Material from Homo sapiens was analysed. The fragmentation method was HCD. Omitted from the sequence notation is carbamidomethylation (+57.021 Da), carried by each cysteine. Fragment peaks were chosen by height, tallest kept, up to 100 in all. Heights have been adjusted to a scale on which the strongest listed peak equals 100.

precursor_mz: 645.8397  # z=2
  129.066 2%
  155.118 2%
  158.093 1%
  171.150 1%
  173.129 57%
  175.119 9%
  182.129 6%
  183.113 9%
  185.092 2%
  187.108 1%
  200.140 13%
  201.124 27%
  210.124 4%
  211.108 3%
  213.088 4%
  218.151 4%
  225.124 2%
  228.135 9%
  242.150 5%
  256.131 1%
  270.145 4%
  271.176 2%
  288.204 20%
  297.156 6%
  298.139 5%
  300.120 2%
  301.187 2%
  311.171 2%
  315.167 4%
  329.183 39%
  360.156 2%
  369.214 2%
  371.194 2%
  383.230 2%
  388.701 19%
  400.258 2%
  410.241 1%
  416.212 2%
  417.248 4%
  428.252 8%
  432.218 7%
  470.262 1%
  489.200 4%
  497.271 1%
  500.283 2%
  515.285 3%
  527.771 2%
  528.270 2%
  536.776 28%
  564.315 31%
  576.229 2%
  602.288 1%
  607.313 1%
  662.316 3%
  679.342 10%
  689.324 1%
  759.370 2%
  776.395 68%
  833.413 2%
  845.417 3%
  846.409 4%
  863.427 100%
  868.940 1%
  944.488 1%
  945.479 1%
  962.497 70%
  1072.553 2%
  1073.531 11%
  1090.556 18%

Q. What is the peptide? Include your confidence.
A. SLQVSPDFELR
Certainty: 99%

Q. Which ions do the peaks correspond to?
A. [(158.093, "y1-NH3"), (173.129, "a2"), (175.119, "y1"), (183.113, "b2-H2O"), (185.092, "SP internal"), (187.108, "VS internal"), (200.140, "QV-CO internal"), (201.124, "b2"), (213.088, "PD internal"), (228.135, "QV internal"), (242.150, "LQ internal"), (271.176, "y2-NH3"), (288.204, "y2"), (297.156, "QVS-H2O internal"), (300.120, "SPD internal"), (301.187, "a3"), (311.171, "b3-H2O"), (315.167, "QVS internal"), (329.183, "b3"), (360.156, "PDF internal"), (388.701, "y6²⁺"), (400.258, "a4"), (410.241, "b4-H2O"), (417.248, "y3"), (428.252, "b4"), (432.218, "y7²⁺"), (489.200, "PDFE internal"), (497.271, "b5-H2O"), (515.285, "b5"), (536.776, "y9-H2O²⁺"), (564.315, "y4"), (602.288, "PDFEL internal"), (662.316, "y5-NH3"), (679.342, "y5"), (759.370, "y6-NH3"), (776.395, "y6"), (845.417, "y7-H2O"), (846.409, "y7-NH3"), (863.427, "y7"), (944.488, "y8-H2O"), (945.479, "y8-NH3"), (962.497, "y8"), (1072.553, "y9-H2O"), (1073.531, "y9-NH3"), (1090.556, "y9")]

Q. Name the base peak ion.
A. The identity of the m/z 863.427 peak is y7: the last 7 residues (SPDFELR), charge 1+.